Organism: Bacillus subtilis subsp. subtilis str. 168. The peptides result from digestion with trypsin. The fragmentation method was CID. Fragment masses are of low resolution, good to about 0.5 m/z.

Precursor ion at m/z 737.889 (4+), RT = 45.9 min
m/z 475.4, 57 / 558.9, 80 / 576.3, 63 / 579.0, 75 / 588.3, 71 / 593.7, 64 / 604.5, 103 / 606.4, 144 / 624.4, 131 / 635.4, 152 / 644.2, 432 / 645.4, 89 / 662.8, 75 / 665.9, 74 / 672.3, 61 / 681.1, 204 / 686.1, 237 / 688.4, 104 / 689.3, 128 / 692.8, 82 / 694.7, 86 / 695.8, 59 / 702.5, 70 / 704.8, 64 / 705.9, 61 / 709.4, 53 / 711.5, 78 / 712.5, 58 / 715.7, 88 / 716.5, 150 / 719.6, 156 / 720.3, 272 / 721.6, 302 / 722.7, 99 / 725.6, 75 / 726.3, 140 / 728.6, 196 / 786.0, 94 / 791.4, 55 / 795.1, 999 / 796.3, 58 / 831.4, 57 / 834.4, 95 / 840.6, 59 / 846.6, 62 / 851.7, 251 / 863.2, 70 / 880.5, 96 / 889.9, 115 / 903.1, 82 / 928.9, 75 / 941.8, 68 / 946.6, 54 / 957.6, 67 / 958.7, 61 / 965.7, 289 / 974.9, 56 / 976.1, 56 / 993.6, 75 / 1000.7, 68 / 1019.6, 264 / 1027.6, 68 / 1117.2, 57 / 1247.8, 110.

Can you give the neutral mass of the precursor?
2947.527 Da = 4 × (m/z − 1.00728).

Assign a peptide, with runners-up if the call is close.
AFERVISTDPMIFATIRPNNIQASEK
Reliability: very high, 99%

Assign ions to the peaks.
558.9: b(10)++ | 624.4: b(11)++ | 635.4: y(11)++ | 644.2: y(17)+++ | 681.1: b(12)++ | 686.1: y(12)++ | 688.4: a(6)+ | 716.5: b(6)+ | 721.6: y(13)++ | 795.1: y(14)++ | 840.6: b(15)++ | 851.7: y(15)++ | 965.7: y(17)++ | 1000.7: y(9)+ | 1019.6: b(9)+ | 1117.2: y(20)++ | 1247.8: b(11)+

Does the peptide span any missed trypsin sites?
Count: 1. Location: after R4.

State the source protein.
Electron transfer flavoprotein subunit alpha (etfA, P94551), residues 140 to 165.